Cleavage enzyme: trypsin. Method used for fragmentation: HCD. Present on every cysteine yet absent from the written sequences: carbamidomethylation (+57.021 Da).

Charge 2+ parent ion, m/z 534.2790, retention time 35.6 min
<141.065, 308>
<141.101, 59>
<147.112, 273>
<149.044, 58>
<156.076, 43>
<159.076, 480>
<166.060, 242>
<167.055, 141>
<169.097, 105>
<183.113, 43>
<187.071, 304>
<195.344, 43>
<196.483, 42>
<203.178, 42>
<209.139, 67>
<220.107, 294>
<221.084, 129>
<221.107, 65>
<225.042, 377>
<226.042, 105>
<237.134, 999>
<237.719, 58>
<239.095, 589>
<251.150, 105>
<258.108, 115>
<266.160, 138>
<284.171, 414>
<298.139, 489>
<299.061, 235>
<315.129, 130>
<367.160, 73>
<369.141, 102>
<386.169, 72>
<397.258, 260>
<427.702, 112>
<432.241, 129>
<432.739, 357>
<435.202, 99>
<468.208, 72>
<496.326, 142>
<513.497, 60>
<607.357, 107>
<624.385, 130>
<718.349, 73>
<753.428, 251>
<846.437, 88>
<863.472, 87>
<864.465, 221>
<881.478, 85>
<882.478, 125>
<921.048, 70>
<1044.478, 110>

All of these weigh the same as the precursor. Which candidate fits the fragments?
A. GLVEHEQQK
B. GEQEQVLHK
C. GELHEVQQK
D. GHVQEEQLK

Option B.

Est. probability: 0.99
Explained peaks: 147.112 [y1]; 159.076 [a2]; 187.071 [b2]; 266.160 [y2-H2O]; 284.171 [y2]; 315.129 [b3]; 386.169 [QEQ internal]; 397.258 [y3]; 432.241 [y7-H2O^2]; 432.739 [y7-NH3^2]; 496.326 [y4]; 607.357 [y5-NH3]; 624.385 [y5]; 753.428 [y6]; 863.472 [y7-H2O]; 864.465 [y7-NH3]; 881.478 [y7]